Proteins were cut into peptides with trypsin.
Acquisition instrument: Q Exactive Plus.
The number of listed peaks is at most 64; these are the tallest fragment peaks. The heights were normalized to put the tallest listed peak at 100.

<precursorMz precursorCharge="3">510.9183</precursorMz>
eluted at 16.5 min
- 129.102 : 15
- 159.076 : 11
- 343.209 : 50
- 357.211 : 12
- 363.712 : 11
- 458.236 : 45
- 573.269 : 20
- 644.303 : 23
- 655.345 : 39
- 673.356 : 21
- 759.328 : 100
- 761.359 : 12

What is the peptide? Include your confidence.
KVESQTVDADDAPR
Estimated confidence: confident, 99%

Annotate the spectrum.
y3: 343.21
b3: 357.21
y4: 458.24
y5: 573.27
y6: 644.30
b6-H2O: 655.35
b6: 673.36
y7: 759.33

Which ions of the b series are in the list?
b3 and b6.